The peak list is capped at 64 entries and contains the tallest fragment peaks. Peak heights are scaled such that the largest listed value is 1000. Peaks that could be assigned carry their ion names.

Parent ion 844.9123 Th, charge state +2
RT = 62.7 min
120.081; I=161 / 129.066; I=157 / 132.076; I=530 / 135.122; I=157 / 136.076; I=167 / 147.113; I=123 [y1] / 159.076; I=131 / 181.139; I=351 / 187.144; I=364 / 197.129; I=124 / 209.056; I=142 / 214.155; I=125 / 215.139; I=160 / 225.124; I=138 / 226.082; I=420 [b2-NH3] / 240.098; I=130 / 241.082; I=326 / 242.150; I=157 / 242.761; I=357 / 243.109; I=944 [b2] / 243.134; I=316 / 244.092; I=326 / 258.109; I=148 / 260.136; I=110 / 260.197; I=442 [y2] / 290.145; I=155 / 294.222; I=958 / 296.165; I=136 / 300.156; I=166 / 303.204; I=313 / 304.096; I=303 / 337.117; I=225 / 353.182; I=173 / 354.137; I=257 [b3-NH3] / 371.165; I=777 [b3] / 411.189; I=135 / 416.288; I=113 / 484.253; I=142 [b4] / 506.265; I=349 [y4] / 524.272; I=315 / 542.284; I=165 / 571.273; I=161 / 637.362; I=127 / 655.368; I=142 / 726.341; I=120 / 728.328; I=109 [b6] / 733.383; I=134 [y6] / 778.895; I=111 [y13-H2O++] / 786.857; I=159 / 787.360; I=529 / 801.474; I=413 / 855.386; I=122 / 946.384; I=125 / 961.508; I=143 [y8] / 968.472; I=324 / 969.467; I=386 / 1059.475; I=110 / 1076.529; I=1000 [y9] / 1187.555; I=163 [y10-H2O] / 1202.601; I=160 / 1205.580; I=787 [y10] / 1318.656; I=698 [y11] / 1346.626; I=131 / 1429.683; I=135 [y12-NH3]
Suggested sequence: NQQLEN[Deamidated]DLNLMDIK
Conf.: 99%
Close rivals: none
Calculated mass: 1687.8087 Da
Share of listed intensity explained: 39%
Backbone bonds with an ion: 9 of 13
Source protein: Ras GTPase-activating-like protein IQGAP1 (IQGAP1, P46940)
Protein positions: 903-916
Measured neutral mass: 1687.810 Da
Residues the ladder does not order: N1-Q2, D7-L8, N9-L10, M11-D12

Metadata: The sample derives from Homo sapiens. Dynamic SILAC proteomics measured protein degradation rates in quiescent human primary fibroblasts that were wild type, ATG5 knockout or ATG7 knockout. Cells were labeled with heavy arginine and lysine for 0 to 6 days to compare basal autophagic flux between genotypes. Experimental condition: strain: HCA2-hTert; material: primary fibroblasts; genotype: ATG7 knockout; treatment: heavy SILAC labeling (13C6 Arg, 13C6 Lys); time: 6 days of labeling; medium: SILAC MEM with 15% dialyzed FBS; setting: confluent quiescent culture. Tandem mass spectra were obtained by HCD.